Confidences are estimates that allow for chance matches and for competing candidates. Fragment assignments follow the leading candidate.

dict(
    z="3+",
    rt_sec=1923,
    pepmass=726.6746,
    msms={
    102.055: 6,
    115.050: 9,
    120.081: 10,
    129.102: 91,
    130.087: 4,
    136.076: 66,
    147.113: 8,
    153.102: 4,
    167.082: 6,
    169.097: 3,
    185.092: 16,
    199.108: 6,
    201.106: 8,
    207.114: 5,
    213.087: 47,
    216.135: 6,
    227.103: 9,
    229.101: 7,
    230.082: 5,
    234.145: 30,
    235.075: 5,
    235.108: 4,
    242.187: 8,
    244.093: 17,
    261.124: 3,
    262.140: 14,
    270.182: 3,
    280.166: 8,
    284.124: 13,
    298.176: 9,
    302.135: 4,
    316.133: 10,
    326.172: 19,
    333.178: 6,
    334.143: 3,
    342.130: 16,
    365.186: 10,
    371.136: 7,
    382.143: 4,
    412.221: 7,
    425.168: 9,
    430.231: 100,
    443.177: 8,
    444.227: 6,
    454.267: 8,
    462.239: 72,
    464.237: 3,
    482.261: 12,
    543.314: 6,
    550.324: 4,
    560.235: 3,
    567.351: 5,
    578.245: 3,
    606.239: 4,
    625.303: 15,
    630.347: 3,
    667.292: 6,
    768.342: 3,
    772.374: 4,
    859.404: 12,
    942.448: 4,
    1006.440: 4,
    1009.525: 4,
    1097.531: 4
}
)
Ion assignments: y1 147.113 | y2 234.145 | y3 365.186 | y4 462.239 | y5 625.303 | y6 772.374 | y7 859.404 | y8 1006.440 | b2 242.187 | b4 454.267 | b5 567.351 | b9 1009.525 | y1-H2O 129.102 | y1-NH3 130.087 | y2-H2O 216.135 | y4-H2O 444.227 | b5-NH3 550.324 | internal-PMS 316.133 | internal-PDI 326.172 | internal-PED 342.130 | internal-M[+15.9949]SF 382.143 | internal-PEDT 443.177 | internal-PEDTY 606.239 | internal-PDIPED 667.292 | imm E 102.055 | imm F 120.081 | imm Y 136.076
Peptide: LKPDIPEDTYM[+15.9949]SFYPMSK
Match confidence: 99%
Competing matches: nothing close
Mods: oxidation on M11
Calculated mass: 2177.0061 Da
Precursor mass error: -1.9 ppm
Intensity explained: 54%
Backbone bonds with an ion: 12 of 17
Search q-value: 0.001
Measured neutral mass: 2177.002 Da
Order taken from the database: L1-K2, P3-D4, P6-T9

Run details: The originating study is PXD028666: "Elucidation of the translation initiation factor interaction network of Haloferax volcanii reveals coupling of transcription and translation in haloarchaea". The sample analysed here came from Haloferax volcanii. Sample details: material: cytoplasmic extract, nickel affinity eluate; extract: His6-tag co-affinity isolation, tryptic digest. Proteins were proteolysed with trypsin. These are HCD spectra acquired on LTQ Orbitrap Velos.